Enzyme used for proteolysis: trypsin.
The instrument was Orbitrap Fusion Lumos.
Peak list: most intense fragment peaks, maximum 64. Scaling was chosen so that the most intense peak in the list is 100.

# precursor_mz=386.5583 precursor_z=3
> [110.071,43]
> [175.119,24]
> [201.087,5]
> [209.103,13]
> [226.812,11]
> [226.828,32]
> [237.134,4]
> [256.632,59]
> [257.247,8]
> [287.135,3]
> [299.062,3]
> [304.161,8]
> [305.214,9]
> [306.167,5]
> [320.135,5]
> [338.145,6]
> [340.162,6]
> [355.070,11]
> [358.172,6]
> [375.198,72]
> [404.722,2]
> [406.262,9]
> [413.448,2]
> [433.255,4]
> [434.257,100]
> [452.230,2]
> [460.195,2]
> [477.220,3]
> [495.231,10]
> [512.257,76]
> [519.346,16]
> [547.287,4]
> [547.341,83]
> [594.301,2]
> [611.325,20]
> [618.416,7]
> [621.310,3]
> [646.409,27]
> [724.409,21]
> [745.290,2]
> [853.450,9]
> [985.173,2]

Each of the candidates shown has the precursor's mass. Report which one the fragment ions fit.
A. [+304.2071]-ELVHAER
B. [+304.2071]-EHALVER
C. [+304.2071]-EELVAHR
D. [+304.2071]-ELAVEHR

Answer A: [+304.2071]-ELVHAER. b and y ions matched in the spectrum: 11 for A, 4 for B, 3 for C and 6 for D.

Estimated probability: 0.99
Fragment matches: 175.119 is y1; 304.161 is y2; 375.198 is y3; 512.257 is y4; 256.632 is y4^2; 611.325 is y5; 306.167 is y5^2; 724.409 is y6; 434.257 is b1; 547.341 is b2; 646.409 is b3; 287.135 is y2-NH3; 358.172 is y3-NH3; 495.231 is y4-NH3; 594.301 is y5-NH3; 406.262 is a1; 519.346 is a2; 618.416 is a3; 201.087 is int(AE); 209.103 is int(HA); 237.134 is int(VH); 320.135 is int(HAE-H2O); 338.145 is int(HAE); 110.071 is immonium H; 305.214 is whole tag